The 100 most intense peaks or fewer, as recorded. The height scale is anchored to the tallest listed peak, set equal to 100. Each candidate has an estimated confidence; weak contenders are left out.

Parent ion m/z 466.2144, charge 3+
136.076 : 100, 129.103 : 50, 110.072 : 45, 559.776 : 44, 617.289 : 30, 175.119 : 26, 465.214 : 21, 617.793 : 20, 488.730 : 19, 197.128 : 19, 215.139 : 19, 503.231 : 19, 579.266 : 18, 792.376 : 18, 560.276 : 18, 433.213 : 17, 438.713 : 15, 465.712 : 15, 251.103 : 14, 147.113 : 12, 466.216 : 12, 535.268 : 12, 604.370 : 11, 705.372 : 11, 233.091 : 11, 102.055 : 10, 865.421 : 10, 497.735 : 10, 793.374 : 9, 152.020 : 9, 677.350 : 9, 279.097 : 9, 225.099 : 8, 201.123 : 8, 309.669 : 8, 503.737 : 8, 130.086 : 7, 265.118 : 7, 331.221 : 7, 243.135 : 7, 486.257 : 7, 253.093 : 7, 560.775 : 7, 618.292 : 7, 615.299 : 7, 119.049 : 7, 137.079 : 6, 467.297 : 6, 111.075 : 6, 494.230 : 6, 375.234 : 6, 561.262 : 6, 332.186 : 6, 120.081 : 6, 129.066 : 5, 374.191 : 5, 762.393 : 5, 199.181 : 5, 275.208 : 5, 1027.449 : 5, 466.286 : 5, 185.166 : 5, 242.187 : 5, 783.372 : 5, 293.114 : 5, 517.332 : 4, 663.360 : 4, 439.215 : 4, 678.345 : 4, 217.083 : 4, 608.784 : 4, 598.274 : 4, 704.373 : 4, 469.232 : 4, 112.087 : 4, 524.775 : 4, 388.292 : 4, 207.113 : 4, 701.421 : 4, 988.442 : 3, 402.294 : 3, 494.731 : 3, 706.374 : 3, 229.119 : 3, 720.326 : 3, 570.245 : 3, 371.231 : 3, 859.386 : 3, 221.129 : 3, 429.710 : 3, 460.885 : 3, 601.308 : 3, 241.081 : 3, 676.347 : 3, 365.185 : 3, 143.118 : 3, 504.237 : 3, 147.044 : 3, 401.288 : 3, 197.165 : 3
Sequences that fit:
1. YDIEEEGTERR - 0.99
Modified residues: none | Formula: C57H89N17O24 | Share of listed intensity explained: 41% | Backbone bonds with an ion: 8 of 10 | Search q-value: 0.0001 | Order not shown by the fragments: G7-E9
Peaks accounted for: immonium E 102.06, immonium R-NH3 112.09, immonium Y 136.08, immonium Y isotope 137.08, y1 175.12, a2 251.10, b2 279.10, y5++ 309.67, y2 331.22, y6-H2O++ 365.19, y6++ 374.19, y7-H2O++ 429.71, y7++ 438.71, y7++ isotope 439.22, p+++ 466.22, y8-H2O++ 494.23, y8-H2O++ isotope 494.73, y8++ 503.23, y8++ isotope 503.74, y8++ 2nd isotope 504.24, y9++ 559.78, y9++ isotope 560.28, y9++ 2nd isotope 560.78, y5-NH3 601.31, y10++ 617.29, y10++ isotope 617.79, y10++ 2nd isotope 618.29, y7-NH3 859.39, y8-NH3 988.44

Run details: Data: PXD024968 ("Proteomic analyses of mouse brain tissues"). The sample comes from Mus musculus. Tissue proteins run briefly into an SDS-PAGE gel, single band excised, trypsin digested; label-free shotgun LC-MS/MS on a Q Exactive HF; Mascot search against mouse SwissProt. Peptides were produced with trypsin as the protease. The mass spectrometer used was Q Exactive HF, with HCD as the fragmentation method.